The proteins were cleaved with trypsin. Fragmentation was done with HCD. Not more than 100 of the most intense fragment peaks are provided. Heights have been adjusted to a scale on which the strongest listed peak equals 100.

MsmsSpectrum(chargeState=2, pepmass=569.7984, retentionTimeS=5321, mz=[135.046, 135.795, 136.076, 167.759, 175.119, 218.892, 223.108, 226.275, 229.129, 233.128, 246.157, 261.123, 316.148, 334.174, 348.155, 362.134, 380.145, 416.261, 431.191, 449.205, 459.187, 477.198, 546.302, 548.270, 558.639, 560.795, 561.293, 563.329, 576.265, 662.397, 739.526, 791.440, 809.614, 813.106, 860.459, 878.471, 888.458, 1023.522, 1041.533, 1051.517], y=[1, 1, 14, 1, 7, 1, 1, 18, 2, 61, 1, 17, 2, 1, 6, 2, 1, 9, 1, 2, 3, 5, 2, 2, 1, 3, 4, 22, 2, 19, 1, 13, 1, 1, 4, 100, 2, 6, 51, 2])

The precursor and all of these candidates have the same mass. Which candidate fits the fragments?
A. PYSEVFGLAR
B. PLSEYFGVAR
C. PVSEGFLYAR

Answer A: PYSEVFGLAR.

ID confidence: near certain, 99%
Fragment assignments: Y immonium (136.076), y1 (175.119), y2-NH3 (229.129), a2 (233.128), y2 (246.157), b2 (261.123), int(SEV) (316.148), b3 (348.155), int(YSE-H2O) (362.134), int(YSE) (380.145), y4 (416.261), a4 (449.205), b4-H2O (459.187), b4 (477.198), y5-NH3 (546.302), a5 (548.270), precursor-H2O++ (560.795), precursor-H2O++ isotope (561.293), y5 (563.329), b5 (576.265), y6 (662.397), y7 (791.440), y8-H2O (860.459), y8 (878.471), y9-H2O (1023.522), y9 (1041.533)